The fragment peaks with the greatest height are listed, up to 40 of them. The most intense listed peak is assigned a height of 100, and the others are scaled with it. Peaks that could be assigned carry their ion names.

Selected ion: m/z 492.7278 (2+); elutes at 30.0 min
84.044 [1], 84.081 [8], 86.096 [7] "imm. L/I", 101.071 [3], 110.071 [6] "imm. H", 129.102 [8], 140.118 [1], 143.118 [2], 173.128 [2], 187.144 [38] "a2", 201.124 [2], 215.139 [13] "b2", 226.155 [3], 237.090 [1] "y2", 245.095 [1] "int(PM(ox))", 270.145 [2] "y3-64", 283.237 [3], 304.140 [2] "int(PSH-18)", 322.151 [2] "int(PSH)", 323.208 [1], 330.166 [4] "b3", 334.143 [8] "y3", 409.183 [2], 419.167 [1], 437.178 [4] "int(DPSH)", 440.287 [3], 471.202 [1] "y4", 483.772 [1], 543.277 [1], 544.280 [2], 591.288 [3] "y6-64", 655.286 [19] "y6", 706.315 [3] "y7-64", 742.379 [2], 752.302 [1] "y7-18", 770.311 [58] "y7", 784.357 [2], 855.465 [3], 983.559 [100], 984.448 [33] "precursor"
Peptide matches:
1. TIDPSHPM(ox)A 99%
Mods: oxidation on M8
Bonds covered: 5 of 8
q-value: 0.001
Neutral mass: 983.441 Da
Residues whose order the peaks leave open: T1-I2, P4-S5, M8-A9

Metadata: Source species: Homo sapiens. The sample: run type: fraction series; strain: SK-N-MC expressing HLA-A*02:01; material: cells; health: Ewing sarcoma; treatment: untreated; extract: HLA class I peptides (bb7.2 immunoprecipitation); fraction: 2. The experiment did not involve protease digestion of the sample. The data come from Orbitrap Fusion.